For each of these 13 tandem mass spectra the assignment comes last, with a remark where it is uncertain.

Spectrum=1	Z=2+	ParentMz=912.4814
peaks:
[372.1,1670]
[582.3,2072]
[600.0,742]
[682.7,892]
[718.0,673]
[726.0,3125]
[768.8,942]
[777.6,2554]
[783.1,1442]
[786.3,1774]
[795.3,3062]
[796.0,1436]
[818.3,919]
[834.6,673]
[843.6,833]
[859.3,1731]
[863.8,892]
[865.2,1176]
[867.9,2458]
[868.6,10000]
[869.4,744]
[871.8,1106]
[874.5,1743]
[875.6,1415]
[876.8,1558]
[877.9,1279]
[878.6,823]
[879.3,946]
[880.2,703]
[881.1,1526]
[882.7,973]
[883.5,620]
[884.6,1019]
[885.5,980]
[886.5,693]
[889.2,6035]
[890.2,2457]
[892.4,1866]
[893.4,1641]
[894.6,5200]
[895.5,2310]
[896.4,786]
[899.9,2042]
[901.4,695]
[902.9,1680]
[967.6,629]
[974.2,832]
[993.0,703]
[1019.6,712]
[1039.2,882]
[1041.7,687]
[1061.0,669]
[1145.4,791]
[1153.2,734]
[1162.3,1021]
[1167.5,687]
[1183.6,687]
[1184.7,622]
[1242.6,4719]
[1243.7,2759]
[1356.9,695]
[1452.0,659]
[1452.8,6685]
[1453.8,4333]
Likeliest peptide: AYHPIPTEEEGINLIK
Estimated confidence: high
Next best: none found
Mass error: +0.9 ppm | Share of listed intensity explained: 27% | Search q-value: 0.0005
Peak annotations:
m/z 372.1: b3
m/z 582.3: b5
m/z 783.1: b14^2
m/z 786.3: y7
m/z 795.3: y14^2
m/z 1145.4: y10
m/z 1167.5: b10
m/z 1242.6: y11
m/z 1243.7: y11 M+1
m/z 1452.8: y13
m/z 1453.8: y13 M+1

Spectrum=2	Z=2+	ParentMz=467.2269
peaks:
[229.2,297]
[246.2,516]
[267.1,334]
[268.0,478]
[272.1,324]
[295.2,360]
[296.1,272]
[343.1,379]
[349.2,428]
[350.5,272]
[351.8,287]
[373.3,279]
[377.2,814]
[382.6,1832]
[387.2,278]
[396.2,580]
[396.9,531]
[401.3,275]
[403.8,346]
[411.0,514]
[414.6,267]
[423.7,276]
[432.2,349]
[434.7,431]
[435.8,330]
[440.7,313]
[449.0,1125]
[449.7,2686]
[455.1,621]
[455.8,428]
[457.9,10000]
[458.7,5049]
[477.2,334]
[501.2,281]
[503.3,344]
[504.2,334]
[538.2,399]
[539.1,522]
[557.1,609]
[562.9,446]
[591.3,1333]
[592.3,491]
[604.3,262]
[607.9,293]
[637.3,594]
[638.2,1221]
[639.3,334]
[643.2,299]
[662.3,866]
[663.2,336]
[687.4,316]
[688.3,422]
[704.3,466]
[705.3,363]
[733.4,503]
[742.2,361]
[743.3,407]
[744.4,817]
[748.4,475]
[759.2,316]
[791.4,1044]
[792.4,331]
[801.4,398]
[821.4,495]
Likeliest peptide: AAEADVMAR
Estimated confidence: high
Next best: none found
Mass error: +0.7 ppm | Share of listed intensity explained: 38% | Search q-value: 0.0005
Peak annotations:
m/z 246.2: y2
m/z 272.1: b3
m/z 343.1: b4
m/z 377.2: y3
m/z 457.9: p-H2O^2
m/z 557.1: b6
m/z 591.3: y5
m/z 592.3: y5 M+1
m/z 662.3: y6
m/z 663.2: y6 M+1
m/z 688.3: b7
m/z 759.2: b8
m/z 791.4: y7
m/z 792.4: y7 M+1

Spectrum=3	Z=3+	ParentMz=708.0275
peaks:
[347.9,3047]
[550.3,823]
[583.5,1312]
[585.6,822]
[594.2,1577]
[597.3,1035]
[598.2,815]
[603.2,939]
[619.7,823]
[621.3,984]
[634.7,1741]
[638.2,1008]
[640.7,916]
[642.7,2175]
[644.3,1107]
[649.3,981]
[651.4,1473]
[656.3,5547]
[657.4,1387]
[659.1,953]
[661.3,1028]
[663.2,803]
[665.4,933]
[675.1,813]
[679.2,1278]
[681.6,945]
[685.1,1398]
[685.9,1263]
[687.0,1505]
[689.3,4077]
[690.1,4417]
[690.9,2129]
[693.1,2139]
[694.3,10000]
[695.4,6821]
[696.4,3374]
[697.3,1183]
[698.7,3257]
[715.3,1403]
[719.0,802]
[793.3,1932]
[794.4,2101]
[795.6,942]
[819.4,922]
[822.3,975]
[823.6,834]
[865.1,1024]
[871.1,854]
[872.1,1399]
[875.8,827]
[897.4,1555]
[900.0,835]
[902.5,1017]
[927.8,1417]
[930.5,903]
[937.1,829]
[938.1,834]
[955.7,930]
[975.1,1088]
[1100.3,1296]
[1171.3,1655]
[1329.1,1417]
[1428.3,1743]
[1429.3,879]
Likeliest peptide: SYIGM(ox)GYYNTYVPPVILR
Estimated confidence: low
Next best: none found
Peak annotations:
m/z 347.9: y6^2
m/z 583.5: b10^2
m/z 597.3: y5
m/z 656.3: b11-H2O^2
m/z 665.4: b11^2
m/z 694.3: y6
m/z 793.3: y7
m/z 1171.3: y10
m/z 1329.1: b11
m/z 1428.3: b12
m/z 1429.3: b12 M+1

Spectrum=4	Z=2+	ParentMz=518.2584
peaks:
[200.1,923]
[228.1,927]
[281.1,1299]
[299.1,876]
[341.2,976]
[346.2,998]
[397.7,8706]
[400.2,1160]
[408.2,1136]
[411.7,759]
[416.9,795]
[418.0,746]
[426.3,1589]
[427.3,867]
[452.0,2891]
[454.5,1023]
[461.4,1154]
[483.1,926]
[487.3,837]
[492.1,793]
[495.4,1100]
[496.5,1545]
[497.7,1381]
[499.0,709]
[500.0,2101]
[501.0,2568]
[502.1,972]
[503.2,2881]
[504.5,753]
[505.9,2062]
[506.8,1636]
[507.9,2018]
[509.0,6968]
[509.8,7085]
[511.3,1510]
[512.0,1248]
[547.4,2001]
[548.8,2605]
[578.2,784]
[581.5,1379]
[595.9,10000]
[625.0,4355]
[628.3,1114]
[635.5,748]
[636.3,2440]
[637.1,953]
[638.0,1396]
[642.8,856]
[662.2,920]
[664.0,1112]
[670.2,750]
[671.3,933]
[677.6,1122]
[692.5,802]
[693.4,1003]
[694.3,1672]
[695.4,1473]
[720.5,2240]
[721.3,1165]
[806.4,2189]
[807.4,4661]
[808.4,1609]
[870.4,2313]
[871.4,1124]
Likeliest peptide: DNGIDLNKF
Estimated confidence: fairly high
Next best: none found
Mass error: -1.0 ppm | Share of listed intensity explained: 16% | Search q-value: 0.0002
Peak annotations:
m/z 400.2: b4
m/z 408.2: y3
m/z 509.0: p-H2O^2
m/z 628.3: b6
m/z 636.3: y5
m/z 637.1: y5 M+1
m/z 806.4: y7
m/z 870.4: b8
m/z 871.4: b8 M+1

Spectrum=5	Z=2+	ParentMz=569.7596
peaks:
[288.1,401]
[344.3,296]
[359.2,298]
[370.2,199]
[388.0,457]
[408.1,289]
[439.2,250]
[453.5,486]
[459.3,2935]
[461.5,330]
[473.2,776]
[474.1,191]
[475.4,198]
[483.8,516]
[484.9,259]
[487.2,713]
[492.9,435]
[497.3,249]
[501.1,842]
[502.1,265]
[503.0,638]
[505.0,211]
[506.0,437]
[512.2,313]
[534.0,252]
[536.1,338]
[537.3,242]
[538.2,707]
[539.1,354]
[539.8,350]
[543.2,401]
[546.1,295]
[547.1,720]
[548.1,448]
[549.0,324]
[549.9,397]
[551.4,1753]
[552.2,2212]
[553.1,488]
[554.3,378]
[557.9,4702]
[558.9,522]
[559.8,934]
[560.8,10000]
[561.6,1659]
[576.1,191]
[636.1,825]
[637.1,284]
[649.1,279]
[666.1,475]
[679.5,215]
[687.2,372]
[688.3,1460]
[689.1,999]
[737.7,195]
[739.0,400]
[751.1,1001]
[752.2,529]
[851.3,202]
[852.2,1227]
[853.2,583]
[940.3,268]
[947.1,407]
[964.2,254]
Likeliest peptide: DGNTDYNAIR
Estimated confidence: high
Next best: none found
Mass error: -0.4 ppm | Share of listed intensity explained: 35% | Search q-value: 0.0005
Peak annotations:
m/z 288.1: y2
m/z 359.2: y3
m/z 388.0: b4
m/z 473.2: y4
m/z 474.1: y4 M+1
m/z 503.0: b5
m/z 560.8: p-H2O^2
m/z 636.1: y5
m/z 637.1: y5 M+1
m/z 666.1: b6
m/z 751.1: y6
m/z 851.3: b8
m/z 852.2: y7
m/z 853.2: y7 M+1
m/z 964.2: b9

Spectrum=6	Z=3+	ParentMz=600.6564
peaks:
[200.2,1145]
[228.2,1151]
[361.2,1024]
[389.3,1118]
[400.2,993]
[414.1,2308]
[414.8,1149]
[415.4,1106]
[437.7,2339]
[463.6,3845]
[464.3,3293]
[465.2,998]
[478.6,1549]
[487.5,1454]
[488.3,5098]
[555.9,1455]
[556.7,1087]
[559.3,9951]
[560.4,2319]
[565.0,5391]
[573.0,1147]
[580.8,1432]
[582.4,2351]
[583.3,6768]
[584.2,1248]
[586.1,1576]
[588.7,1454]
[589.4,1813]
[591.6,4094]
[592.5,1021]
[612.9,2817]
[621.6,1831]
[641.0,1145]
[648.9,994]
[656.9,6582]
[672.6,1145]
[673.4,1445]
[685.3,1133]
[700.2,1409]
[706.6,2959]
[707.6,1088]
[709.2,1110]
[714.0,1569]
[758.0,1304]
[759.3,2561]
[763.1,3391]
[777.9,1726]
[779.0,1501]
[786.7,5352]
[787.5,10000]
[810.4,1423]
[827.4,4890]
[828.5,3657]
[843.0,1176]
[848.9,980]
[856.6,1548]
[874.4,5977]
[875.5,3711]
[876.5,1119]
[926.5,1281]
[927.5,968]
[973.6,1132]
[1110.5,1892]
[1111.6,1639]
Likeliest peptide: NIWANDLVDSIAVLEK
Estimated confidence: high
Next best: none found
Mass error: +0.5 ppm | Share of listed intensity explained: 51% | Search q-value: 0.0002
Peak annotations:
m/z 228.2: b2
m/z 389.3: y3
m/z 414.1: b3
m/z 437.7: y8^2
m/z 463.6: b8^2
m/z 487.5: y9^2
m/z 488.3: y4
m/z 555.9: b10-H2O^2
m/z 559.3: y5
m/z 560.4: y5 M+1
m/z 565.0: b10^2
m/z 656.9: b12^2
m/z 706.6: b13^2
m/z 759.3: y7
m/z 763.1: b14^2
m/z 786.7: y14^2
m/z 827.4: b7 or b15^2
m/z 874.4: y8
m/z 875.5: y8 M+1
m/z 926.5: b8
m/z 927.5: b8 M+1
m/z 973.6: y9
m/z 1110.5: b10-H2O
m/z 1111.6: b10-H2O M+1

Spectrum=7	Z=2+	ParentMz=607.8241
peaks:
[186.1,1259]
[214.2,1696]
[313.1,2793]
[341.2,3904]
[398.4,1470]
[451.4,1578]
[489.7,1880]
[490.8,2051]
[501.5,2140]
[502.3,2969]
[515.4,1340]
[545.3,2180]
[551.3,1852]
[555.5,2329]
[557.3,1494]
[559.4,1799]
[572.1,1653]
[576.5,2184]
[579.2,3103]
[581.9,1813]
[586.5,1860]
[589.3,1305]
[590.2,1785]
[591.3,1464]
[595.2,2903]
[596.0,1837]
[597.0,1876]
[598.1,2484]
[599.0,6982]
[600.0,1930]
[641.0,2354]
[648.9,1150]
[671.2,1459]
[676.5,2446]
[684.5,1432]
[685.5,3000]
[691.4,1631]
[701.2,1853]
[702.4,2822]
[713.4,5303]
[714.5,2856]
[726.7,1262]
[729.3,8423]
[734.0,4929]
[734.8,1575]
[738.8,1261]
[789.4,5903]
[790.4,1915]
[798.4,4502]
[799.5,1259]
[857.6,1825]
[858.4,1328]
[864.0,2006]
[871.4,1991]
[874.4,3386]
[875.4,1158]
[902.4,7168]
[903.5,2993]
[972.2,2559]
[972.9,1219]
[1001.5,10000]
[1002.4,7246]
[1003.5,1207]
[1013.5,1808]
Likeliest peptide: NVVLDEFGPPK
Estimated confidence: high
Next best: none found
Mass error: -0.5 ppm | Share of listed intensity explained: 36% | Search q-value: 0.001
Peak annotations:
m/z 186.1: a2
m/z 214.2: b2
m/z 313.1: b3
m/z 341.2: y3
m/z 398.4: y4 or a4
m/z 545.3: y5
m/z 599.0: p-H2O^2
m/z 789.4: y7
m/z 790.4: y7 M+1
m/z 874.4: b8
m/z 875.4: b8 M+1
m/z 902.4: y8
m/z 903.5: y8 M+1
m/z 1001.5: y9
m/z 1002.4: y9 M+1

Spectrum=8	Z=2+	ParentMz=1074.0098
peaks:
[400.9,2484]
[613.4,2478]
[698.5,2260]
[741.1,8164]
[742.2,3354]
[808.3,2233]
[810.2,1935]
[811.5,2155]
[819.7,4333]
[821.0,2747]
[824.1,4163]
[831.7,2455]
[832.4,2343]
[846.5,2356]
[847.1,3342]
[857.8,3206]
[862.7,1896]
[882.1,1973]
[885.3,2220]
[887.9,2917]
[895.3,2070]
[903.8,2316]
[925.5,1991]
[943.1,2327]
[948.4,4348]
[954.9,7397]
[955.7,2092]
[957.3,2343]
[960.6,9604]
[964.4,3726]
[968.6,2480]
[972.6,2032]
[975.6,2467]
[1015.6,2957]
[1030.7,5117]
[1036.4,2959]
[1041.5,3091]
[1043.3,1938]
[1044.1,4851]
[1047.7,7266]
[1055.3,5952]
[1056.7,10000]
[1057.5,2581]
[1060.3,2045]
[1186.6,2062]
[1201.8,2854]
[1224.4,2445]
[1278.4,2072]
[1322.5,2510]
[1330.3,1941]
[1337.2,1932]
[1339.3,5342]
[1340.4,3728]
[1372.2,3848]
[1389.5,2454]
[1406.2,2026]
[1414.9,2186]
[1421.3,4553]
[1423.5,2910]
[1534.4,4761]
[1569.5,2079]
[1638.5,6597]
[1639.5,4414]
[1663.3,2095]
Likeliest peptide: FMIADTEDGQNAIQYFGVK
Estimated confidence: fairly high
Next best: none found
Mass error: +0.4 ppm | Share of listed intensity explained: 19% | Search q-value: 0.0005
Peak annotations:
m/z 741.1: y6
m/z 742.2: y6 M+1
m/z 808.3: b7
m/z 925.5: y8
m/z 1224.4: y11
m/z 1322.5: y12-NH3
m/z 1339.3: y12
m/z 1340.4: y12 M+1
m/z 1389.5: b13-NH3
m/z 1406.2: b13
m/z 1534.4: b14
m/z 1569.5: y14

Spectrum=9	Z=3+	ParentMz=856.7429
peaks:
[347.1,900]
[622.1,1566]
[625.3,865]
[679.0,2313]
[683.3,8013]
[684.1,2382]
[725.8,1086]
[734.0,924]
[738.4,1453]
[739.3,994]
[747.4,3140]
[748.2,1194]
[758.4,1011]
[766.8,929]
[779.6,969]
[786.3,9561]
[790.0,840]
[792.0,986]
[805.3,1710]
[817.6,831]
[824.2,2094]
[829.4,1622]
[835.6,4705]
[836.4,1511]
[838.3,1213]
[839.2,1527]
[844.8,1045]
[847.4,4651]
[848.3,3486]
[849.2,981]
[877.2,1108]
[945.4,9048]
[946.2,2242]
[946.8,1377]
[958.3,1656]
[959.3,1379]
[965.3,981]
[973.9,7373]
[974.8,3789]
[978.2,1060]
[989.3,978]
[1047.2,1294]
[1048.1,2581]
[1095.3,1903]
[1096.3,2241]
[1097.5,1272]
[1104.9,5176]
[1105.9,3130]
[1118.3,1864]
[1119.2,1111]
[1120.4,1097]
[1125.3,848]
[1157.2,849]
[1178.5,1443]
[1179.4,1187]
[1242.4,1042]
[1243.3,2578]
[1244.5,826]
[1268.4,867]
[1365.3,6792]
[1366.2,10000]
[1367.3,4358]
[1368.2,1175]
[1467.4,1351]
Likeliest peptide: VLM(ox)DM(ox)GPPYSNNVELASFHTVSK
Estimated confidence: fairly high
Next best: none found
Mass error: +1.3 ppm | Share of listed intensity explained: 31% | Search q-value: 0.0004
Peak annotations:
m/z 622.1: b5
m/z 679.0: b6
m/z 725.8: b13^2
m/z 766.8: y14^2
m/z 786.3: y21^3
m/z 805.3: y7
m/z 945.4: y17^2
m/z 973.9: y18^2
m/z 989.3: y9
m/z 1047.2: y19^2
m/z 1095.3: a10
m/z 1104.9: y20^2
m/z 1118.3: y10 or b20^2
m/z 1178.5: y21^2

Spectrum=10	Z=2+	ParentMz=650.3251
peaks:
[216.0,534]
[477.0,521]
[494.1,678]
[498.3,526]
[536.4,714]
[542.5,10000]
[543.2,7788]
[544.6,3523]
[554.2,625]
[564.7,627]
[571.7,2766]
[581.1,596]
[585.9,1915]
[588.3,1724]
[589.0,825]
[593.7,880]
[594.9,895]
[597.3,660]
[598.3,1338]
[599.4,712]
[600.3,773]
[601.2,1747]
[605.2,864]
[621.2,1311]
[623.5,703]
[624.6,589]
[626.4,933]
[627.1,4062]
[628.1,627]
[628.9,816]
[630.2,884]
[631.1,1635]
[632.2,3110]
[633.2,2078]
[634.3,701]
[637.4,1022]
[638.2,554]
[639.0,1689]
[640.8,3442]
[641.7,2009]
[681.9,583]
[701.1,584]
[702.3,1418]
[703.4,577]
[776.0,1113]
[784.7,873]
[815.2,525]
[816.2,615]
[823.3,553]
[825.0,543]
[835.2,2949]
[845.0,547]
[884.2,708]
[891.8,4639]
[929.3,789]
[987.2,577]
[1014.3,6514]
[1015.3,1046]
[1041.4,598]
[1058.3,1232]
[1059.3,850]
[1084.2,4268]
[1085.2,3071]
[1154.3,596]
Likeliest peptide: TNPGDLTPDEIK
Estimated confidence: high
Next best: none found
Mass error: +0.2 ppm | Share of listed intensity explained: 23% | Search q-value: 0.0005
Peak annotations:
m/z 216.0: b2
m/z 542.5: y10^2
m/z 581.1: b6-NH3
m/z 598.3: b6
m/z 601.2: y5
m/z 702.3: y6
m/z 703.4: y6 M+1
m/z 1084.2: y10
m/z 1085.2: y10 M+1

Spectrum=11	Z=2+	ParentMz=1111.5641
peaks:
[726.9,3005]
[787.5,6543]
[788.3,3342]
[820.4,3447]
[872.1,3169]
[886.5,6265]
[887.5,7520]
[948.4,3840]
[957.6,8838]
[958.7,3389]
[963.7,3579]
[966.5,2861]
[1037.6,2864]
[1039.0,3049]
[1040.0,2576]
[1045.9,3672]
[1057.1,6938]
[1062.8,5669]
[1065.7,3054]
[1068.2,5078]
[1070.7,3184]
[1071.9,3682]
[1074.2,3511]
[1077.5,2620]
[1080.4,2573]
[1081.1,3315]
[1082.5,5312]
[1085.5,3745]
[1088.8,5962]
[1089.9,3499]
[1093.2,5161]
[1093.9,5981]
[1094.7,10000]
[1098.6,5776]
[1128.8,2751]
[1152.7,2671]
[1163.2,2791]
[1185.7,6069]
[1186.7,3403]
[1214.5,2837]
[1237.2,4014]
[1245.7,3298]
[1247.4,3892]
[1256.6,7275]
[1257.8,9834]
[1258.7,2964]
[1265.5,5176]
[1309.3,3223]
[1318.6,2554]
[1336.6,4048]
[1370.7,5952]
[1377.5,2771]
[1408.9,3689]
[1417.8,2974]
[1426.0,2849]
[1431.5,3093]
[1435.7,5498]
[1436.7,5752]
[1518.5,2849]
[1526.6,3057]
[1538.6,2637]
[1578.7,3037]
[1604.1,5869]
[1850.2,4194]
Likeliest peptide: SGETEDSFIADLAVGLATGQIK
Estimated confidence: fairly high
Next best: none found
Mass error: +1.0 ppm | Share of listed intensity explained: 36% | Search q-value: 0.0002
Peak annotations:
m/z 787.5: y8
m/z 788.3: y8 M+1
m/z 886.5: y9
m/z 948.4: b9-H2O
m/z 957.6: y10
m/z 958.7: y10 M+1
m/z 966.5: b9
m/z 1037.6: b10
m/z 1068.2: y21^2
m/z 1070.7: y11
m/z 1152.7: b11
m/z 1185.7: y12
m/z 1186.7: y12 M+1
m/z 1256.6: y13
m/z 1265.5: b12
m/z 1318.6: b13-H2O
m/z 1336.6: b13
m/z 1417.8: b14-H2O
m/z 1435.7: b14
m/z 1436.7: b14 M+1
m/z 1604.1: y16

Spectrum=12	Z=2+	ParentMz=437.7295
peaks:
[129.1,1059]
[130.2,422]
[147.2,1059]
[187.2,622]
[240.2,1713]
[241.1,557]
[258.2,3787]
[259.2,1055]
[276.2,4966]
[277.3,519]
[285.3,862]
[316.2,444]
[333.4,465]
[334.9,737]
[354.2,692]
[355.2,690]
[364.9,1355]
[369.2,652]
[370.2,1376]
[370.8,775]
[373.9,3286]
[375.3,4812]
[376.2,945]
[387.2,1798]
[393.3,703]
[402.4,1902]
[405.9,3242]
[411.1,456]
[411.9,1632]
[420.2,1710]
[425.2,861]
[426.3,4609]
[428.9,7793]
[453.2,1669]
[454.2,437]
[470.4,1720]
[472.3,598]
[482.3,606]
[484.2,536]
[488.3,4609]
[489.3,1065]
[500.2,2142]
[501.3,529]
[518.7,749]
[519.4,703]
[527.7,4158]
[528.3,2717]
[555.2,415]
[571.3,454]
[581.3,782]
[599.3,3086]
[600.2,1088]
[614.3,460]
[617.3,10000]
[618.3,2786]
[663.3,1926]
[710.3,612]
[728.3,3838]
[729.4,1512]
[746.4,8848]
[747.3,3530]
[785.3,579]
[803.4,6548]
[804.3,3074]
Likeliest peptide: AGEELVEK
Estimated confidence: high
Next best: none found
Mass error: +0.1 ppm | Share of listed intensity explained: 70% | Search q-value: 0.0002
Peak annotations:
m/z 129.1: b2 or y1-H2O
m/z 147.2: y1
m/z 240.2: b3-H2O
m/z 258.2: b3
m/z 276.2: y2
m/z 369.2: b4-H2O
m/z 373.9: y6^2
m/z 375.3: y3
m/z 376.2: y3 M+1
m/z 387.2: b4
m/z 402.4: y7^2
m/z 428.9: p-H2O^2
m/z 470.4: y4-H2O
m/z 472.3: a5
m/z 482.3: b5-H2O
m/z 488.3: y4
m/z 489.3: y4 M+1
m/z 500.2: b5
m/z 501.3: b5 M+1
m/z 571.3: a6
m/z 581.3: b6-H2O
m/z 599.3: b6
m/z 600.2: b6 M+1
m/z 617.3: y5
m/z 618.3: y5 M+1
m/z 710.3: b7-H2O
m/z 728.3: b7
m/z 746.4: y6
m/z 747.3: y6 M+1
m/z 785.3: y7-H2O
m/z 803.4: y7
m/z 804.3: y7 M+1

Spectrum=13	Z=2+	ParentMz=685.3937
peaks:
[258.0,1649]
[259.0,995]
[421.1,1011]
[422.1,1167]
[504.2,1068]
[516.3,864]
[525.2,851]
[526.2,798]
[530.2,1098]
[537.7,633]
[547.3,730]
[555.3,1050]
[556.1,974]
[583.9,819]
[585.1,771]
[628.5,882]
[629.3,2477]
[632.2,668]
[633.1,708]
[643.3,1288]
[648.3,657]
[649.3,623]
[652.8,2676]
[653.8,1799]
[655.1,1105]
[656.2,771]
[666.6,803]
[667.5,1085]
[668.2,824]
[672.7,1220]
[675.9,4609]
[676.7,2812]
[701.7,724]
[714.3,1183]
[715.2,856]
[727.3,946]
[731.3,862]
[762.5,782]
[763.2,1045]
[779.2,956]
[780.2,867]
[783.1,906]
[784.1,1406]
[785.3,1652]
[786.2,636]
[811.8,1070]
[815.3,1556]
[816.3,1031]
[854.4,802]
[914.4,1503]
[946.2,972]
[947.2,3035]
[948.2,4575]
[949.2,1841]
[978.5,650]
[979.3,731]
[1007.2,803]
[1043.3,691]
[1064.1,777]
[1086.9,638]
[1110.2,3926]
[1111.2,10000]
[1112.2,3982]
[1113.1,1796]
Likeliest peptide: LAAAEVTAINVAAR
Estimated confidence: fairly high
Next best: none found
Mass error: +0.2 ppm | Share of listed intensity explained: 15% | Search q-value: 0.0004
Peak annotations:
m/z 530.2: y5
m/z 555.3: b6
m/z 643.3: y6
m/z 675.9: p-H2O^2
m/z 714.3: y7
m/z 727.3: b8
m/z 815.3: y8
m/z 816.3: y8 M+1
m/z 914.4: y9

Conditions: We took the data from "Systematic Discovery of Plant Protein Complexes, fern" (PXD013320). The sample derives from Ceratopteris richardii. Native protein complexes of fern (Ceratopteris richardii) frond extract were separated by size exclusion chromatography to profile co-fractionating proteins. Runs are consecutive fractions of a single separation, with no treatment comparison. Proteins were proteolysed with trypsin. These spectra were measured on Orbitrap Fusion. The fragment scans are low resolution (about ±0.5 m/z).